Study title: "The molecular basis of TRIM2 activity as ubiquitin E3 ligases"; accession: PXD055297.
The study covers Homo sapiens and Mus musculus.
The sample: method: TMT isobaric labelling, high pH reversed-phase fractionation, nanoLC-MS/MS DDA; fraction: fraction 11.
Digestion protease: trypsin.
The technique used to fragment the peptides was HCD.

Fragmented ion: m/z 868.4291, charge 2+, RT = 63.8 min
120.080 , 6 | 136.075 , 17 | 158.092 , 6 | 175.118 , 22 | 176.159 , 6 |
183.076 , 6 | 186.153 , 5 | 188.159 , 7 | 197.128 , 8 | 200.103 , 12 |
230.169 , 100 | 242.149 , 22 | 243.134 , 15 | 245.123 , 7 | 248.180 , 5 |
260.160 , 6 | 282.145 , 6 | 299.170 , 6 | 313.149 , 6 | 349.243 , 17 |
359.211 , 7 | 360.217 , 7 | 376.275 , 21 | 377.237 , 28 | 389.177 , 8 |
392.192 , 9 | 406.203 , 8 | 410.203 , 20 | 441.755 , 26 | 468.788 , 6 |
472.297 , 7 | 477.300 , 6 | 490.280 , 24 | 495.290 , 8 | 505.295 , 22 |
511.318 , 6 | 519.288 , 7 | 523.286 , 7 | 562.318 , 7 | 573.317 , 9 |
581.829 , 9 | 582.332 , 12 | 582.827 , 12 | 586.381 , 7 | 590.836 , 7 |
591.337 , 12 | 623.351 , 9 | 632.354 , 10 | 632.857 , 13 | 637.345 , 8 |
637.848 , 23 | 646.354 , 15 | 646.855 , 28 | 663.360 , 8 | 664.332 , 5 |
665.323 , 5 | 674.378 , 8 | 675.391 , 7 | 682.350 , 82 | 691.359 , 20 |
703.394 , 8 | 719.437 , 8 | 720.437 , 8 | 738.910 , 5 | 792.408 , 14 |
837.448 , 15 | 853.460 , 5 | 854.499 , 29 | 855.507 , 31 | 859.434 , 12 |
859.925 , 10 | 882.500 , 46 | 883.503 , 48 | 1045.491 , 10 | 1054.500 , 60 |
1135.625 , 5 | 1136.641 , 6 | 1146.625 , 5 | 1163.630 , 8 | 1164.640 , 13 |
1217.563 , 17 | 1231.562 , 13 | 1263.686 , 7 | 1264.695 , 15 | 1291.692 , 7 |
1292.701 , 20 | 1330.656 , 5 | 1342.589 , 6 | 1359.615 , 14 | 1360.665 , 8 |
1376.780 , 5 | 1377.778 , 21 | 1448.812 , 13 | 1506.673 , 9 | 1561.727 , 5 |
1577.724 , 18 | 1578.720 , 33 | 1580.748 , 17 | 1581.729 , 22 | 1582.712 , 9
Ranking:
1. (tmt)-FQGETFDYIGSSR (confidence 99%)
Formula: C75[13C]4H115N18[15N]O25 | Precursor mass error: +1.2 ppm | Observed mass: 1734.844 Da | Termini: one end was not made by the enzyme | Residues the ladder does not order: F6-D7, G10-S12
Annotation:
y(1)	175.118
y(4)	406.203
y(5)	519.288
y(6)	682.350
y(9)	1045.491
y(11)	1231.562
y(12)	1359.615
b(1)	377.237
b(2)	505.295
b(3)	562.318
b(4)	691.359
b(5)	792.408
b(7)	1054.500
b(8)	1217.563
b(9)	1330.656
b(12)	1561.727
y(1)-NH3	158.092
y(2)-NH3	245.123
y(4)-NH3	389.177
y(6)-H2O	664.332
y(6)-NH3	665.323
y(12)-NH3	1342.589
a(1)	349.243
a(2)	477.300
a(4)	663.360
immonium F	120.080
immonium Y	136.075
whole tag	230.169